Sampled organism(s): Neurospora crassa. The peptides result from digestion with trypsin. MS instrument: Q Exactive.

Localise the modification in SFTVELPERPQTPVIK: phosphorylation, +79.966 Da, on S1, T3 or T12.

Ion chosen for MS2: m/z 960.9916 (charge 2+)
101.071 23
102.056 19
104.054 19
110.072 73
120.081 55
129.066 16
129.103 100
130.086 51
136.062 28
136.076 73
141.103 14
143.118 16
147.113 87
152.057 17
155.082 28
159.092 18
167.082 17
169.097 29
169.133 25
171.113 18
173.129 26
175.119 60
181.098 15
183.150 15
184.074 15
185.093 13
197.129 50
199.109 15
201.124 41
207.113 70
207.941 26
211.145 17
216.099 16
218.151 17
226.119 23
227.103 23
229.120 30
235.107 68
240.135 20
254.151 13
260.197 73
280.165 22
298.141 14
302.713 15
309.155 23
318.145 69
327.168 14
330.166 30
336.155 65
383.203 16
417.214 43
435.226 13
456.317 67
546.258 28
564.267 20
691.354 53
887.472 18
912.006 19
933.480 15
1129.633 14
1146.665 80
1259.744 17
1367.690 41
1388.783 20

The modification lies on T12, hence SFTVELPERPQT(ph)PVIK. For b3 at 336.155, b4 at 435.226 and b5 at 564.267, T12 gives a match and placement on T3 gives none. Putting the modification on T12 matches b2 at 235.107, b3 at 336.155 and b5 at 564.267; putting it on S1 does not.

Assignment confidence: 99%
Labelled peaks:
147.113	y1
260.197	y2
456.317	y4
235.107	b2
336.155	b3
435.226	b4
564.267	b5
129.103	y1-H2O
130.086	y1-NH3
1146.665	y10-H3PO4
1259.744	y11-H3PO4
1388.783	y12-H3PO4
318.145	b3-H2O
417.214	b4-H2O
546.258	b5-H2O
1367.690	b12-H3PO4
207.113	a2
912.006	precursor-H3PO4++
169.133	int. PV-CO
173.129	int. TV-CO
183.150	int. LP-CO
197.129	int. PV
199.109	int. PE-CO
201.124	int. TV
211.145	int. LP
226.119	int. PQ
227.103	int. PE
229.120	int. VE
330.166	int. TVE
383.203	int. PER
101.071	Q immonium
102.056	E immonium
120.081	F immonium